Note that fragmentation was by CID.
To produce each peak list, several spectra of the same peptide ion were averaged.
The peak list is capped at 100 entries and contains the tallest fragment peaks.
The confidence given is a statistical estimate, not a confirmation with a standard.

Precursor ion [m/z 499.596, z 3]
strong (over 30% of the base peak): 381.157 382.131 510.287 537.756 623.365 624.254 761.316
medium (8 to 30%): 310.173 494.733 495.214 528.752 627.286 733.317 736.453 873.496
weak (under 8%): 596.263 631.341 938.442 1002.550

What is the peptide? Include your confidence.
HDEIEHILSLYK
Match confidence: almost certain, 99%

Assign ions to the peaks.
310.17 → y2
381.16 → b6^2
382.13 → b3
495.21 → b4
510.29 → y4
528.75 → b9-H2O^2
537.76 → b9^2
596.26 → a5
623.37 → y5
624.25 → b5
733.32 → a6
736.45 → y6
761.32 → b6
873.50 → y7
1002.55 → y8

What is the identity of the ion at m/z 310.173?
m/z 310.173 is labelled y2, which refers to the last 2 residues (YK), charge 1+.

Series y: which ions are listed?
y2, y4, y5, y6, y7 and y8.

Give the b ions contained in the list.
b3, b4, b5, b6 and b9.